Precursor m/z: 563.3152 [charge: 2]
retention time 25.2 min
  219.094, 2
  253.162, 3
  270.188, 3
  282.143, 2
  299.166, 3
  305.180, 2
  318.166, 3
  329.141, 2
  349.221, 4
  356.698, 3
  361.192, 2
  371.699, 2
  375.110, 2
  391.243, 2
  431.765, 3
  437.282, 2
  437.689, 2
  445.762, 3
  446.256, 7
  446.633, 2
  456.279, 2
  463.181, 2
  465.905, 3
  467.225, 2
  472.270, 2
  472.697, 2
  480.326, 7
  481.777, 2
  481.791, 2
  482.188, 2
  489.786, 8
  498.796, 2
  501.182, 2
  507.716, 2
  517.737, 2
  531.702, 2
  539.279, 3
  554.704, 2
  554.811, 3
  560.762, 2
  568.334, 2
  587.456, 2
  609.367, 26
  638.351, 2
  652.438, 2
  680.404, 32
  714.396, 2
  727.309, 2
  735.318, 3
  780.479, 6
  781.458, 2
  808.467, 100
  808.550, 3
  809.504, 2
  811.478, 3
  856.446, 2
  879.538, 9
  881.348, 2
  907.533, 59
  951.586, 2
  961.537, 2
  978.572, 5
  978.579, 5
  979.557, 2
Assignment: LRPIEAQVAE, probability 0.99
Modified residues: none | Matched intensity: 72% | Bonds covered: 7 of 9 | Protein match: Acyl-CoA dehydrogenase, short-chain specific (CCNA_00436, A0A0H3C4N6) | Position in protein: 23-32 | Protein's organism: Caulobacter vibrioides | Observed mass: 1124.616 Da | Order taken from the database: L1-R2, P3-I4
Fragment ions:
mz,ion
219.09,y2
253.16,b2-NH3
270.19,b2
318.17,y3
329.14,int EAQ
445.76,b8-NH3²⁺
480.33,b4
489.79,b9²⁺
539.28,int PIEAQ
554.81,precursor-NH3²⁺
609.37,b5
638.35,int PIEAQV
680.40,b6
808.47,b7
856.45,y8
879.54,a8
907.53,b8
961.54,b9-NH3
978.57,b9

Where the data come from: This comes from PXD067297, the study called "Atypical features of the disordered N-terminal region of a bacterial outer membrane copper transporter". This one is from Caulobacter vibrioides NA1000. The sample: strain: NA1000; medium: PYE. Digestion of the proteins employed trypsin. Tandem mass spectra were obtained on timsTOF Pro.